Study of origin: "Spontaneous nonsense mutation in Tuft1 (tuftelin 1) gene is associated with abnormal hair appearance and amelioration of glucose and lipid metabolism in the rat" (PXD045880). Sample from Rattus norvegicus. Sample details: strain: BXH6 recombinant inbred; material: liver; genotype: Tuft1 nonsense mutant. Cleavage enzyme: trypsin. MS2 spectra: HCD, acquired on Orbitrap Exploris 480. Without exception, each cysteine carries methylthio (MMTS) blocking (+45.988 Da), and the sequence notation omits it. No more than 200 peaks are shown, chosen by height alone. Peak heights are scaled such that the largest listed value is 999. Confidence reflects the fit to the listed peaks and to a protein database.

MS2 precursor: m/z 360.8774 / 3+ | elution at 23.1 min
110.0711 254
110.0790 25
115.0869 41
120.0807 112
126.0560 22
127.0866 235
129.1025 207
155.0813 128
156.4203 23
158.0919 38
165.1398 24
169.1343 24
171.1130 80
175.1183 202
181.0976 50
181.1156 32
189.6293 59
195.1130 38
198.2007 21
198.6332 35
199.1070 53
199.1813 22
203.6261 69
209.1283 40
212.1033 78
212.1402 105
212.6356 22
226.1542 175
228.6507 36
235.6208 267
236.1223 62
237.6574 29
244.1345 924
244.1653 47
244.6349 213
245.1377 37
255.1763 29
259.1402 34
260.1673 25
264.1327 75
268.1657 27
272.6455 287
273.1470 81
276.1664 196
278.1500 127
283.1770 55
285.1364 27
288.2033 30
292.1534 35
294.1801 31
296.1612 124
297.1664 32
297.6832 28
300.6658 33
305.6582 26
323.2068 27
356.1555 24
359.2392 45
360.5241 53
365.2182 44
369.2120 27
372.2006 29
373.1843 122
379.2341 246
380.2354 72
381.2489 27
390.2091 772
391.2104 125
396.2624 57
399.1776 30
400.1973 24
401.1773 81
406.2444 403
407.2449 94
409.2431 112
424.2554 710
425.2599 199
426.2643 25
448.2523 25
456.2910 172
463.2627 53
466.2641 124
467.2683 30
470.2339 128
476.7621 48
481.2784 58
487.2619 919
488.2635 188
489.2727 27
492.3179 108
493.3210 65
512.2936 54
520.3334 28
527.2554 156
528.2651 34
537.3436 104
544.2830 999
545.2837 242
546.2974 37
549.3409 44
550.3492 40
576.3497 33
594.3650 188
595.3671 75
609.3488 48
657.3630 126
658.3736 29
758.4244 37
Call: KPPTLGPNTR
Confidence in the match: confident
Molecular formula: C47H81N15O14; Precursor mass error: +1.5 ppm; Cleavages seen: 9 of 9; Precursor neutral mass: 1079.610 Da
What each peak is: y5 (544.2830), y4++ (244.1345), y4 (487.2619), y3 (390.2091), b4 (424.2554), b4-H2O (406.2444), y5++ (272.6455), y4-NH3++ (235.6208), y5 isotope (545.2837), internal GP-CO (127.0866), y4++ isotope (244.6349), y1 (175.1183), b4 isotope (425.2599), y2 (276.1664), b6 (594.3650), y4 isotope (488.2635), b2 (226.1542), y5-NH3 (527.2554), y4-NH3 (470.2339), internal GP (155.0813), internal PPT-H2O (278.1500), y6 (657.3630), y3 isotope (391.2104), internal PPT (296.1612), internal PPTLG (466.2641), y3-NH3 (373.1843), internal PPTL (409.2431), b5 (537.3436), b4-H2O isotope (407.2449), y5++ isotope (273.1470), internal LG (171.1130), internal PN (212.1033), y5-NH3++ (264.1327), b6 isotope (595.3671), b4-H2O++ (203.6261), y4-NH3++ isotope (236.1223), a4 (396.2624), internal PT (199.1070), internal PT-H2O (181.0976), y9++ (476.7621), b2-NH3 (209.1283), internal PP (195.1130), y1-NH3 (158.0919), y7 (758.4244), y4++ 2nd isotope (245.1377), y2-NH3 (259.1402), b6-H2O (576.3497), internal PPT isotope (297.1664), internal PPTLG isotope (467.2683), y3-H2O (372.2006), b6++ (297.6832), internal LGP (268.1657), b3 (323.2068), internal PTLG (369.2120), b4 2nd isotope (426.2643), b5-H2O++ (260.1673)